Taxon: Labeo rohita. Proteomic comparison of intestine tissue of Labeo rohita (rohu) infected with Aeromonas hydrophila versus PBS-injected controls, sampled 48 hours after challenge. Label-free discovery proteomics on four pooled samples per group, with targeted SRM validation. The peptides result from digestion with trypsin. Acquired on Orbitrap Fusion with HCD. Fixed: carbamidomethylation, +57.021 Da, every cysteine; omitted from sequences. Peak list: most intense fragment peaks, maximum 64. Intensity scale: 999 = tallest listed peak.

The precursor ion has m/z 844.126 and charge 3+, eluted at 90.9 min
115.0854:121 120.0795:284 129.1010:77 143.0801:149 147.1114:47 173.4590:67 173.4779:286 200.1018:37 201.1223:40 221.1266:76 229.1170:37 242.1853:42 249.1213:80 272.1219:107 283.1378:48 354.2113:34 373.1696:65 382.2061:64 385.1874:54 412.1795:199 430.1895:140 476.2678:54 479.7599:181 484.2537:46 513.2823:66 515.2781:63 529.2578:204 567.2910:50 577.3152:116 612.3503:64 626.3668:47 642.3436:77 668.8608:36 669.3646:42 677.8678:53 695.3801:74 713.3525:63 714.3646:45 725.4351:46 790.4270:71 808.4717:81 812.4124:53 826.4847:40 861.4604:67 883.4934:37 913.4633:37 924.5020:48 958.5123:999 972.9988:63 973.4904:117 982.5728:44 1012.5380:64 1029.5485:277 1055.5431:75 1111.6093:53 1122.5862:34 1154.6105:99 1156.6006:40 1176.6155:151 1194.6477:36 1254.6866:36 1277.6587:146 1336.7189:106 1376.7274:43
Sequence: [Carbamyl]-VETGVLKPGMVVTFAPANVTTEVK
ID confidence: 90%
Runners-up: none found
Molecular formula: C113H188N28O35S
Bond coverage: 18 of 23
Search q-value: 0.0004
Stretches of unproven order: K7-G9, N18-V19, T21-V23
Identified fragments: 147.11 [y1 +K]; 476.27 [y4 +TEV]; 577.32 [y5 +T]; 790.43 [y7 +NV]; 861.46 [y8 +A]; 958.51 [y9 +P]; 479.76 [y9 2+]; 1029.55 [y10 +A]; 515.28 [y10 2+]; 1176.62 [y11 +F]; 1277.66 [y12 +T]; 1376.73 [y13 +V]; 143.08 [b1 +[Carbamyl]-V]; 272.12 [b2 +E]; 373.17 [b3 +T]; 430.19 [b4 +G]; 529.26 [b5 +V]; 642.34 [b6 +L]; 924.50 [b9 +KPG]; 1055.54 [b10 +M]; 1154.61 [b11 +V]; 677.87 [b13 2+ +VT]; 129.10 [y1-H2O]; 412.18 [b4-H2O]; 1336.72 [b13-H2O]; 668.86 [b13-H2O 2+]; 115.09 [a1]; 201.12 [internal VT]; 221.13 [internal TF-CO]; 229.12 [internal EV]; 242.19 [internal LK]; 249.12 [internal TF]; 283.14 [internal PAN]; 382.21 [internal PANV]; 385.19 [internal PGMV]; 484.25 [internal PGMVV]; 120.08 [F immonium]; 669.36 [b13-H2O 2+ iso1]